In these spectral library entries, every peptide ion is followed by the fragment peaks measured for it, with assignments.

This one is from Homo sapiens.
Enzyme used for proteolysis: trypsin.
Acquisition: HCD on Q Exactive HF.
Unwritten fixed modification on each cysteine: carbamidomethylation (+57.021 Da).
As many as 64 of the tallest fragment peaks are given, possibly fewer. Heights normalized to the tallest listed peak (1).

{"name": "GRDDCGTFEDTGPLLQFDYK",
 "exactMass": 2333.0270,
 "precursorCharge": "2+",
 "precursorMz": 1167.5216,
 "mz_array": [175.119, 183.149, 226.118, 242.149, 283.139, 310.176, 329.156, 425.203, 444.183, 572.272, 604.214, 650.368, 682.318, 683.308, 700.333, 704.774, 762.288, 783.394, 813.418, 829.439, 854.429, 881.364, 909.348, 948.494, 1013.434, 1018.509, 1019.003, 1023.537, 1038.393, 1039.413, 1074.238, 1080.580, 1123.595, 1124.603, 1153.419, 1158.516, 1181.632, 1237.461, 1254.470, 1296.650, 1304.626, 1311.493, 1331.681, 1343.802, 1353.608, 1401.664, 1493.639, 1519.825, 1521.588, 1522.619, 1576.812, 1606.720, 1634.708, 1636.683, 1734.782, 1735.765, 1762.777, 1763.780, 1764.806, 1881.864, 1909.858, 1910.850, 2024.878, 2027.891],
 "intensity_array": [0.127, 0.067, 0.064, 0.127, 0.120, 1.000, 0.106, 0.262, 0.537, 0.511, 0.061, 0.158, 0.156, 0.274, 0.331, 0.146, 0.144, 0.066, 0.358, 0.065, 0.061, 0.122, 0.138, 0.058, 0.062, 0.063, 0.101, 0.151, 0.269, 0.118, 0.115, 0.234, 0.116, 0.396, 0.987, 0.237, 0.350, 0.093, 0.165, 0.060, 0.111, 0.332, 0.133, 0.178, 0.087, 0.059, 0.224, 0.444, 0.292, 0.303, 0.059, 0.244, 0.421, 0.195, 0.062, 0.132, 0.182, 0.260, 0.061, 0.109, 0.057, 0.119, 0.367, 0.056],
 "ion": ["", "", "", "int. LQ", "", "y2", "b3", "y3", "b4", "y4", "b5", "", "y5-H2O", "y5-NH3", "y5", "b13 2+", "b7", "", "y6", "", "", "a8", "b8", "", "", "", "", "y8", "b9", "", "", "y9", "", "", "b10", "p-H2O 2+", "y10", "b11-NH3", "b11", "y11", "", "b12", "", "", "", "", "", "", "", "", "", "a15", "b15", "", "a16", "", "b16", "b16 M+1", "", "", "b17", "b17 M+1", "b18", ""]}
Conf.: 99%

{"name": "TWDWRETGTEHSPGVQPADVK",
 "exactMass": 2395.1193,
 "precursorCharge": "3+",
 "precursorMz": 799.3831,
 "mz_array": [225.098, 226.155, 244.166, 246.181, 254.149, 260.139, 267.109, 284.124, 288.135, 326.171, 355.198, 356.181, 361.208, 382.209, 383.193, 403.163, 439.219, 455.754, 457.229, 529.299, 538.288, 542.744, 639.346, 640.332, 665.326, 686.308, 691.298, 691.801, 700.305, 720.818, 721.312, 729.822, 734.817, 743.820, 752.357, 764.391, 791.455, 793.377, 813.450, 820.857, 856.396, 860.390, 870.393, 875.391, 910.499, 925.420, 934.422, 935.399, 975.420, 997.531, 1042.490, 1055.496, 1066.976, 1067.475, 1075.980, 1084.493, 1133.497, 1170.561, 1218.522, 1234.550, 1262.544, 1399.606, 1469.634, 1486.631],
 "intensity_array": [0.093, 0.072, 0.205, 0.462, 0.083, 0.164, 0.077, 0.273, 0.101, 0.068, 0.082, 0.084, 0.081, 0.249, 0.088, 0.060, 0.376, 0.108, 0.149, 0.568, 0.236, 0.080, 0.057, 0.115, 0.316, 0.208, 0.070, 0.071, 0.317, 0.064, 0.193, 0.099, 0.123, 0.430, 0.066, 0.080, 0.062, 0.160, 0.132, 0.120, 0.087, 0.129, 0.148, 0.076, 1.000, 0.120, 0.248, 0.118, 0.076, 0.298, 0.069, 0.056, 0.133, 0.204, 0.195, 0.060, 0.114, 0.062, 0.074, 0.153, 0.778, 0.131, 0.058, 0.161],
 "ion": ["int. HS", "", "", "y2", "int. PGV", "a2", "int. EH", "int. PAD", "b2", "", "", "", "y3", "int. PGVQ", "int. PADV", "b3", "", "y9 2+", "", "y5", "", "", "y6-H2O", "y6-NH3", "y18 3+", "", "b11-H2O 2+", "b11-H2O 2+ M+1", "b11 2+", "", "", "", "b12-H2O 2+", "b12 2+", "", "", "", "p-H2O 3+", "y8", "b14 2+", "", "", "b15 2+", "", "y9", "b16-H2O 2+", "b16 2+", "", "", "y10", "", "", "b19-H2O 2+", "b19-NH3 2+", "b19 2+", "", "b9", "", "", "a10", "b10", "b11", "", "b12"]}
Conf.: 99%

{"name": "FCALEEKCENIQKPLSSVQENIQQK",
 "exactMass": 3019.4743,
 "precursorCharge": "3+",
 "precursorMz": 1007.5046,
 "mz_array": [217.097, 239.151, 240.134, 257.161, 258.145, 266.113, 275.171, 288.135, 291.080, 308.106, 379.144, 385.217, 386.202, 403.230, 492.227, 630.357, 641.265, 685.864, 741.383, 749.918, 758.374, 759.396, 805.376, 870.428, 887.467, 888.455, 896.483, 901.446, 902.415, 903.401, 906.471, 906.985, 954.534, 968.501, 986.526, 1009.573, 1072.544, 1073.562, 1096.578, 1152.096, 1159.550, 1160.584, 1200.614, 1201.616, 1273.676, 1281.519, 1282.539, 1321.668, 1352.705, 1353.701, 1357.201, 1370.730, 1394.604, 1439.663, 1498.809, 1505.676, 1522.654, 1523.701, 1524.684, 1553.741, 1650.777, 1752.800, 1753.817, 1816.816],
 "intensity_array": [0.124, 0.173, 0.227, 0.127, 0.097, 0.071, 0.084, 0.214, 0.071, 0.271, 0.371, 0.112, 0.130, 0.099, 0.091, 0.165, 0.094, 0.120, 0.084, 0.104, 0.071, 0.102, 0.110, 0.108, 0.151, 0.088, 0.072, 0.072, 0.132, 0.087, 0.075, 0.085, 0.279, 0.129, 0.078, 0.108, 0.130, 0.156, 0.085, 0.073, 0.081, 0.307, 0.080, 0.126, 0.097, 0.198, 0.107, 0.071, 0.115, 0.155, 0.076, 1.000, 0.195, 0.091, 0.129, 0.082, 0.146, 0.123, 0.073, 0.081, 0.081, 0.106, 0.130, 0.100],
 "ion": ["", "", "", "y2-H2O", "y2-NH3", "", "y2", "", "", "b2", "b3", "y3-H2O", "y3-NH3", "y3", "b4", "y5", "b10 2+", "y12 2+", "y6-H2O", "y13 2+", "", "y6", "", "y7-NH3", "y7", "", "", "", "", "", "", "", "", "y8-H2O", "y8", "", "", "y9", "", "", "", "y10", "y20 2+", "", "y11", "b10", "", "y22 2+", "y12-H2O", "y12-NH3", "y23 2+", "y12", "b11", "", "y13", "", "b12", "", "", "", "b13", "", "", ""]}
Conf.: 99%